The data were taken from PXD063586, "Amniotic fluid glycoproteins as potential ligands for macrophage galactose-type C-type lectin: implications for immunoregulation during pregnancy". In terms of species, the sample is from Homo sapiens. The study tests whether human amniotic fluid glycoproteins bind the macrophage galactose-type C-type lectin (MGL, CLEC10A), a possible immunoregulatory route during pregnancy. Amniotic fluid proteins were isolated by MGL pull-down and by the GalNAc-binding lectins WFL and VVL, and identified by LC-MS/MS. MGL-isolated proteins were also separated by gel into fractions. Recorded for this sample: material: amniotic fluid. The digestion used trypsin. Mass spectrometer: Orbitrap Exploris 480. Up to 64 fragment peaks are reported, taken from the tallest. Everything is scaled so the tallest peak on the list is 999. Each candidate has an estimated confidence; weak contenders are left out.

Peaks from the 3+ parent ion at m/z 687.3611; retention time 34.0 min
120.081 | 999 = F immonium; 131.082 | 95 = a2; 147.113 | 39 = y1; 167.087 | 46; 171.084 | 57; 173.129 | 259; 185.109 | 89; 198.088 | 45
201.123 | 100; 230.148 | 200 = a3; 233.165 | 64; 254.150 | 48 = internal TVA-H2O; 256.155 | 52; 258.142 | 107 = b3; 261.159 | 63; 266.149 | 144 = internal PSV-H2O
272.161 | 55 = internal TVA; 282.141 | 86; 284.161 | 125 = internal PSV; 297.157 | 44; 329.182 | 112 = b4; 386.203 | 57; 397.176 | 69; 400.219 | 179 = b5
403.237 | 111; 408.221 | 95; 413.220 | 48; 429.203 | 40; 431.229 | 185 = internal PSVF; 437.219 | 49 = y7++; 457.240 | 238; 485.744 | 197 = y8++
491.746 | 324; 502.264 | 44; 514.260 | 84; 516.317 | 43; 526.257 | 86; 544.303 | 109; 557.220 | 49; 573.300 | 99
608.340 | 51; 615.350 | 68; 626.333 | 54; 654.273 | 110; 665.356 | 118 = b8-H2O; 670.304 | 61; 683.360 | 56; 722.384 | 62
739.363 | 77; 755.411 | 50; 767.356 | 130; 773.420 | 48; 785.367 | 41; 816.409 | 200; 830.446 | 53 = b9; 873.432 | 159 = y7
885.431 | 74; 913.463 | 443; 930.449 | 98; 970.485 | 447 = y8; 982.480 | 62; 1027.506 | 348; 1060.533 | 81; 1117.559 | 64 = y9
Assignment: GTVAAPSVFIFPPSDE[+57.0215]QLK
Chance of being right: 30%
Other contenders: GTVAAPSVFIFPPSD[+57.0215]EQLK (20%); [+57.0215]-GTVAAPSVFIFPPSDEQLK (10%); GTVAAPSVFIFPPSDEQLK[+57.0215] (10%)
These differ only in where the modification sits.